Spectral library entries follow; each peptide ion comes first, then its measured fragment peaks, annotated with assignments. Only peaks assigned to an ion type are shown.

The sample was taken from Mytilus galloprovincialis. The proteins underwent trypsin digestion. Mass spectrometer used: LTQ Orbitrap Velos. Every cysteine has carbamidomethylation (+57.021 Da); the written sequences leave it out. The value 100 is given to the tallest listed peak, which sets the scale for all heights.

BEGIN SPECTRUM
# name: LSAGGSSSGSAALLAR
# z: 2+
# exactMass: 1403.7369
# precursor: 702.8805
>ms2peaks
'183.113' '100' <b2-18>
'175.120' '98' <y1>
'758.455' '78' <y8>
'198.088' '76' <internal SAG-18>
'932.518' '71' <y10>
'845.485' '68' <y9>
'214.083' '67' <internal GSS-18>
'159.077' '59' <internal SA>
'1133.593' '55' <y13>
'173.129' '55' <a2>
'201.124' '46' <b2>
'216.099' '44' <internal SAG>
'157.061' '39' <internal SS-18>
'1019.549' '36' <y11>
'1076.573' '34' <y12>
'246.157' '33' <y2>
'158.093' '33' <y1-17>
'186.088' '33' <internal AGG>
'229.131' '31' <y2-17>
'185.129' '30' <internal AL>
'184.072' '29' <internal GGS-18>
'543.363' '29' <y5>
'254.151' '27' <b3-18>
'230.114' '27' <internal SAA>
'614.401' '25' <y6>
'359.242' '25' <y3>
'131.082' '24' <internal SA-28>
'202.083' '24' <internal GGS>
'232.094' '22' <internal GSS>
'145.061' '22' <internal GS>
'1204.632' '22' <y14>
'273.120' '20' <internal SAGG>
'287.136' '19' <internal GSAA>
'212.104' '18' <internal SAA-18>
'472.324' '17' <y4>
'157.134' '15' <internal AL-28>
'342.214' '15' <y3-17>
'175.072' '15' <internal SS>
'129.066' '14' <internal AG>
'147.077' '13' <internal SS-28>
END SPECTRUM
Estimated confidence: very strong, 99%

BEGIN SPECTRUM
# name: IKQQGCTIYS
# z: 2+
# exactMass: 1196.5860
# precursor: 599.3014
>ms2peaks
'136.076' '100' <Imm-Y>
'269.112' '51' <y2>
'816.402' '22' <b7>
'798.391' '14' <b7-18>
'799.383' '11' <b7-17>
'187.144' '11' <internal TI-28>
'370.244' '10' <b3>
'242.186' '9' <b2>
'929.486' '9' <b8>
'251.102' '7' <y2-18>
'314.146' '7' <internal QQG>
'301.096' '7' <internal GCT-18>
'912.466' '6' <b8-17>
'901.492' '6' <a8>
'257.124' '6' <internal QQ>
'218.059' '5' <internal GC>
'788.407' '5' <a7>
'319.106' '4' <internal GCT>
'715.358' '4' <b6>
'911.476' '4' <b8-18>
'399.698' '4' <b7-18^2+>
'498.303' '4' <b4>
'215.139' '4' <internal TI>
'133.043' '4' <Imm-C(cam)>
'186.088' '3' <internal QG>
'346.117' '3' <internal QGC>
'353.215' '3' <b3-17>
END SPECTRUM
Estimated confidence: very strong, 98%

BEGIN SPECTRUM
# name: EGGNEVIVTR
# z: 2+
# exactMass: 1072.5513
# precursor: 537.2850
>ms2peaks
'488.318' '100' <y4>
'375.235' '64' <y3>
'175.119' '57' <y1>
'587.387' '53' <y5>
'169.061' '51' <b2-18>
'469.167' '41' <b5-18>
'259.140' '38' <y2-17>
'276.167' '36' <y2>
'158.092' '23' <y1-17>
'340.125' '22' <b4-18>
'716.431' '22' <y6>
'244.093' '16' <b3>
'226.082' '14' <b3-18>
'341.107' '13' <b4-17>
'301.114' '10' <internal GNE>
'358.208' '9' <y3-17>
'698.419' '9' <y6-18>
'887.493' '8' <y8>
'229.093' '8' <internal GGN>
'216.098' '7' <a3>
'187.071' '6' <b2>
END SPECTRUM
Estimated confidence: very strong, 99%

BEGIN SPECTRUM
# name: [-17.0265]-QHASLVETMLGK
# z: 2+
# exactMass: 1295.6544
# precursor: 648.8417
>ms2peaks
'249.100' '100' <b2>
'221.105' '62' <a2>
'320.137' '30' <b3>
'204.135' '30' <y2>
'389.159' '30' <b4-18>
'407.170' '30' <b4>
'502.243' '18' <b5-18>
'317.220' '14' <y3>
'520.254' '12' <b5>
'831.404' '10' <b8-18>
'619.323' '9' <b6>
'229.119' '9' <internal VE>
'777.422' '8' <y7>
'379.174' '7' <a4>
'549.310' '7' <y5>
'201.124' '7' <internal SL>
'147.114' '7' <y1>
'186.125' '7' <y2-18>
'678.352' '7' <y6>
'330.168' '6' <internal VET>
'448.261' '6' <y4>
'977.537' '6' <y9>
'748.366' '5' <b7>
'129.103' '5' <y1-18>
'492.258' '5' <a5>
'292.142' '5' <a3>
'213.088' '5' <internal ET-18>
'312.157' '4' <internal VET-18>
'344.129' '4' <internal ETM-18>
'254.151' '4' <internal ASL-18>
'849.415' '3' <b8>
'130.087' '3' <y1-17>
'890.502' '3' <y8>
'591.328' '3' <a6>
'1048.575' '3' <y10>
'233.096' '3' <internal TM>
'362.140' '3' <internal ETM>
'173.129' '3' <internal SL-28>
'187.109' '2' <y2-17>
'601.317' '2' <b6-18>
'213.161' '2' <internal LV>
'185.165' '2' <internal LV-28>
'272.161' '2' <internal ASL>
'205.102' '2' <internal TM-28>
'110.072' '2' <Imm-H>
'231.101' '2' <internal ET>
'660.341' '2' <y6-18>
'346.179' '2' <internal TML>
END SPECTRUM
Estimated confidence: very strong, 99%

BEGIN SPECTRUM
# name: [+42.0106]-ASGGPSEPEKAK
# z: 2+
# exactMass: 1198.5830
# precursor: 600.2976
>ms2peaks
'572.339' '100' <y5>
'240.098' '57' <b3-18>
'443.236' '56' <y8^2+>
'885.464' '46' <y8>
'355.197' '42' <internal PEK>
'183.076' '36' <b2-18>
'788.415' '35' <y7>
'227.102' '30' <internal EP>
'258.108' '28' <b3>
'218.149' '28' <y2>
'471.746' '24' <y9^2+>
'346.244' '23' <y3>
'942.485' '21' <y9>
'315.129' '20' <b4>
'202.082' '19' <internal SGG>
'426.234' '19' <internal PEKA>
'543.773' '17' <y11^2+>
'129.102' '15' <y1-18>
'999.510' '14' <y10>
'199.107' '14' <internal EP-28>
'701.381' '14' <y6>
'147.112' '14' <y1>
'314.134' '14' <internal PSE>
'296.123' '13' <internal PSE-18>
'500.261' '13' <y10^2+>
'201.087' '13' <b2>
'212.102' '13' <internal GGP>
'157.097' '12' <internal PS-28>
'185.092' '12' <internal PS>
'683.371' '11' <y6-18>
'145.060' '11' <internal SG>
'167.081' '11' <internal PS-18>
'155.081' '10' <internal GP>
'224.102' '9' <internal GPS-18>
'1086.541' '9' <y11>
'297.119' '9' <b4-18>
'200.139' '9' <y2-18>
'554.328' '8' <y5-18>
'475.286' '7' <y4>
'434.232' '7' <y8-18^2+>
'242.113' '6' <internal GPS>
'371.153' '5' <internal GPSE>
'337.186' '5' <internal PEK-18>
'328.234' '5' <y3-18>
'130.086' '5' <y1-17>
'209.092' '4' <internal EP-18>
'867.459' '4' <y8-18>
'299.133' '4' <internal SGGP>
'217.081' '4' <internal SE>
'127.087' '4' <internal GP-28>
END SPECTRUM
Estimated confidence: very strong, 99%